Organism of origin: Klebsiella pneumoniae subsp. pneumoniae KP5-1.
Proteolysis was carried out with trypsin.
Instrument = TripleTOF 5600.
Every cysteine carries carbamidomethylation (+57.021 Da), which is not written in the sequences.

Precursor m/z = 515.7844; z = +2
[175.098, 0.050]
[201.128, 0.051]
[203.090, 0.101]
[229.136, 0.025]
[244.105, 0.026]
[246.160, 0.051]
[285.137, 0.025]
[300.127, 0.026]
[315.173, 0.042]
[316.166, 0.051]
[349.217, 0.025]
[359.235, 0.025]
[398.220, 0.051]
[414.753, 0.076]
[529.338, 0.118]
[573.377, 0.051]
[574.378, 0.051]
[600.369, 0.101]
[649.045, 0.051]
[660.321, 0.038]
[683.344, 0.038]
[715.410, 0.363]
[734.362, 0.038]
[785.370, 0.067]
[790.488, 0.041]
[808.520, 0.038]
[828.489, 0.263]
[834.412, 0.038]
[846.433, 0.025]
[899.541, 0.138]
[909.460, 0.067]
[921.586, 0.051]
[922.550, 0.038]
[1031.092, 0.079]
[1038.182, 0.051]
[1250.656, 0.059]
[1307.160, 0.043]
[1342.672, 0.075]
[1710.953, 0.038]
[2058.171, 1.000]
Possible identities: {"MAIDAGLLAR": "very high, 99%"}
Modified residues: none
Monoisotopic mass: 1029.5641 Da
Precursor mass error: -9.6 ppm
Matched intensity: 37%
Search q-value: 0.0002
Organism: Klebsiella pneumoniae
Observed mass: 1029.554 Da
Stretches of unproven order: G6-L7, A9-R10
Labelled peaks: {"203.090": "b(2)", "229.136": "y(2)-NH3", "246.160": "y(2)", "316.166": "b(3)", "349.217": "y(7)-H2O++", "359.235": "y(3)", "414.753": "y(8)++", "529.338": "y(5)", "600.369": "y(6)", "715.410": "y(7)", "828.489": "y(8)", "899.541": "y(9)"}